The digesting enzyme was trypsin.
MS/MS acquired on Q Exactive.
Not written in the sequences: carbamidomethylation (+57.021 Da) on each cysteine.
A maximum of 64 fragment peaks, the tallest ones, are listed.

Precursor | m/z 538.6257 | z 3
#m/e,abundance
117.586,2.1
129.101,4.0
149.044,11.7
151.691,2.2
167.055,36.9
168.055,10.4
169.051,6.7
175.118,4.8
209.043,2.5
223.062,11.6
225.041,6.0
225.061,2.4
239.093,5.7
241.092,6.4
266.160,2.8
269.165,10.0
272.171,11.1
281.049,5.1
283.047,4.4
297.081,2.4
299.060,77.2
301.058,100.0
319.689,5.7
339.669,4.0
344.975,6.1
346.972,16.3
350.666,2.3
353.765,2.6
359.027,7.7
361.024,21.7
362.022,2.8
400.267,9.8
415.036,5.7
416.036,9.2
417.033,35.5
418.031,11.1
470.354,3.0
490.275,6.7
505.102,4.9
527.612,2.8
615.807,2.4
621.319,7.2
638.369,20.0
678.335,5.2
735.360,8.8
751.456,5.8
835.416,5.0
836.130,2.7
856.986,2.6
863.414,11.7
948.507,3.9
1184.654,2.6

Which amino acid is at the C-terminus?
R (arginine).

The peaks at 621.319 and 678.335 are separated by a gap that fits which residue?
Delta = 57.016; match: glycine (G) (residue mass 57.021).

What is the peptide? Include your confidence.
RYVAMGGQITHKPR 99%

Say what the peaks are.
y5 at 638.369; b8 at 863.414; y2 at 272.171; y4^2 at 269.165; y3 at 400.267; b7 at 735.360; b5 at 621.319; b4 at 490.275; y6 at 751.456; y5^2 at 319.689; b6 at 678.335; a8 at 835.416; y1 at 175.118; b6^2 at 339.669

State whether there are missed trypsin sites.
Uncut after R1; total 1.

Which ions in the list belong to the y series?
y1, y2, y3, y4, y5 and y6.